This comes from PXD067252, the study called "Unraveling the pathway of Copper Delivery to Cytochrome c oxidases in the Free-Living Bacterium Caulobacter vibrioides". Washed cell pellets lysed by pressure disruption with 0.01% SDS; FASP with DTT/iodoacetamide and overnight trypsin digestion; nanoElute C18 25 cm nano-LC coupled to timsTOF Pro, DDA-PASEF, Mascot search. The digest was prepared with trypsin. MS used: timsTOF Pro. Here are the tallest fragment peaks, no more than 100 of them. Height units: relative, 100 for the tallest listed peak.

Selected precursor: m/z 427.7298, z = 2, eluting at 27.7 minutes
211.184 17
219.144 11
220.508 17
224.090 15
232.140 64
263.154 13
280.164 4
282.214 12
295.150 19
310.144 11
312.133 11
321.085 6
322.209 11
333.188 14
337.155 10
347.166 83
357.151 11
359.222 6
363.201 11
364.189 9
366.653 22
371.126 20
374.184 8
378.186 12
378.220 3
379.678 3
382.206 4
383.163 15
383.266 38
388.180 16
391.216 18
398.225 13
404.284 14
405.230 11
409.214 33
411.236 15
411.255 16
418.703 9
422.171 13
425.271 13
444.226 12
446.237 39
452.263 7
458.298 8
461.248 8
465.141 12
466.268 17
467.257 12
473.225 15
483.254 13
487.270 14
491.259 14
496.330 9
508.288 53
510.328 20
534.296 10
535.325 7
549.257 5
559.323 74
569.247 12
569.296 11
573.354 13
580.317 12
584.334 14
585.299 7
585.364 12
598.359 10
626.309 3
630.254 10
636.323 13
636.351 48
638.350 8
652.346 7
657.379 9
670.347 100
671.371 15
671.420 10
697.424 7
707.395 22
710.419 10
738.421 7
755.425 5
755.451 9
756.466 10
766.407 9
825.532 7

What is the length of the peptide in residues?
The peptide has 7 residues.

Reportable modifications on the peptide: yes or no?
Negative.

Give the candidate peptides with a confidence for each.
FAQVFSR
Estimated probability: 0.90

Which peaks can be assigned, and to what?
b3 347.166 | y3-H2O 391.216 | y3 409.214 | b4 446.237 | y4-NH3 491.259 | y4 508.288 | y5 636.351 | y6 707.395

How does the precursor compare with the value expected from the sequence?
By calculation the m/z is 427.7296, which means an error of +0.5 ppm.